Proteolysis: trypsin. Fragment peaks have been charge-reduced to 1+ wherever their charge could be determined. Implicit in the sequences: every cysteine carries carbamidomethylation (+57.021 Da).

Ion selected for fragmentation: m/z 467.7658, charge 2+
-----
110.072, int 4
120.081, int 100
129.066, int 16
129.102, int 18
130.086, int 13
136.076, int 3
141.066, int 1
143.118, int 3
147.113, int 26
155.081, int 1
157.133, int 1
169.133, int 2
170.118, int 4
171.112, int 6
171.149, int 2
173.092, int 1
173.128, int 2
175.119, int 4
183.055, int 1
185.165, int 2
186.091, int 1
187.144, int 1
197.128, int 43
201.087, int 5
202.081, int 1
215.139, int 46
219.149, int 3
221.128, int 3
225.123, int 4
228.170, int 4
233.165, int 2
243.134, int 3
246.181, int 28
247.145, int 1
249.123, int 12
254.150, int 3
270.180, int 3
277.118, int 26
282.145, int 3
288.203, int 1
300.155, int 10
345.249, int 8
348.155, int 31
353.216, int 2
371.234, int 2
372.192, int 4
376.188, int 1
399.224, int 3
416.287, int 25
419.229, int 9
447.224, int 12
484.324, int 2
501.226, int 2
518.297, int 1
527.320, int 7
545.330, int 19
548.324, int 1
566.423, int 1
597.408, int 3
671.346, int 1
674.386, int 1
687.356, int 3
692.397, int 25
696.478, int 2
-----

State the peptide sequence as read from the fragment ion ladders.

The uncharged mass of the precursor at m/z 467.7658 (2+) is 933.517 Da.

y series | from C-terminus | start H2O + H+ (19.018):
y1 147.113: +128.095 = K
y2 246.181: +99.068 = V
y3 345.249: +99.068 = V
y4 416.287: +71.038 = A
y5 545.330: +129.043 = E
y6 692.397: +147.067 = F
Remaining mass between the last y ion and MH+: 242.13 = a gap, perhaps E + L/I, or K + N

What the steps support is [gap 242.13]FEAVVK; they leave the rest open.

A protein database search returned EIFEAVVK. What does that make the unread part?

242.13 = EI (calculated 242.127)
The peptide's calculated mass is 933.517 Da.

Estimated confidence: very strong
Marked peaks:
ion	m/z
y_1	147.113
y_2	246.181
y_3	345.249
y_4	416.287
y_5	545.330
y_6	692.397
b_2	243.134
y_1-H2O	129.102
y_1-NH3	130.086
y_2-H2O	228.170
y_5-H2O	527.320
y_6-H2O	674.386
b_2-H2O	225.123
b_3-H2O	372.192
b_6-H2O	671.346
a_2	215.139
int AV-CO	143.118
int AV	171.112
int EA-CO	173.092
int EA	201.087
int FE-CO	249.123
int AVV	270.180
int FE	277.118
int EAV-H2O	282.145
int EAV	300.155
int FEA	348.155
int EAVV	399.224
int FEAV	447.224
immonium F	120.081